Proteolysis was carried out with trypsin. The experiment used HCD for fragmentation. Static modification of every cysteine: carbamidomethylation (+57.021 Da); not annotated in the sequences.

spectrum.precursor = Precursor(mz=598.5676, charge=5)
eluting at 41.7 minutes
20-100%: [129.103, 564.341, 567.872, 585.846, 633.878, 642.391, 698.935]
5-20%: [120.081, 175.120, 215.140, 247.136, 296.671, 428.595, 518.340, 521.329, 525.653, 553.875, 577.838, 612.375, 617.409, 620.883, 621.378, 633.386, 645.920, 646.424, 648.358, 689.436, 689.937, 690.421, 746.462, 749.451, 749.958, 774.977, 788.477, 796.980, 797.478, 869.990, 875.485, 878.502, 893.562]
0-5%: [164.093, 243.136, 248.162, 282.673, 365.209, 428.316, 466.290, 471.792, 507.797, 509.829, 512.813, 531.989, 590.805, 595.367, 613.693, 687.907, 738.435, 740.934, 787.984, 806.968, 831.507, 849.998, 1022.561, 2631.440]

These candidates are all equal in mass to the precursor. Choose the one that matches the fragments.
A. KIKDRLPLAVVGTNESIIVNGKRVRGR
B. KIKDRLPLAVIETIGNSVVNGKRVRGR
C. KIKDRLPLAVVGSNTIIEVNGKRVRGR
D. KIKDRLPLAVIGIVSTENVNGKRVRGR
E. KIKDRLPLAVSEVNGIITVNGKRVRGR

It is C, KIKDRLPLAVVGSNTIIEVNGKRVRGR. Counting the matched b and y ions gives 11 for A, 7 for B, 19 for C, 6 for D and 6 for E.

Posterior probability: 99%
Annotated peaks:
* 175.120 = y1
* 215.140 = y5(3+)
* 243.136 = int IE
* 428.595 = y11(3+)
* 466.290 = y12(3+)
* 471.792 = y8(2+)
* 509.829 = b9-NH3(2+)
* 512.813 = y9-NH3(2+)
* 518.340 = b9(2+)
* 521.329 = y9(2+)
* 567.872 = b10(2+)
* 585.846 = y10(2+)
* 617.409 = b11(2+)
* 633.386 = y11-H2O(2+)
* 633.878 = y11-NH3(2+)
* 642.391 = y11(2+)
* 645.920 = b12(2+)
* 689.436 = b13(2+)
* 689.937 = y12-H2O(2+)
* 690.421 = y12-NH3(2+)
* 698.935 = y12(2+)
* 740.934 = y13-NH3(2+)
* 746.462 = b14(2+)
* 749.451 = y13(2+)
* 749.958 = y13(2+) isotope
* 787.984 = b15-H2O(2+)
* 788.477 = b15-NH3(2+)
* 796.980 = b15(2+)
* 797.478 = y14-H2O(2+)
* 849.998 = y15(2+)
* 869.990 = y16-NH3(2+)
* 878.502 = y16(2+)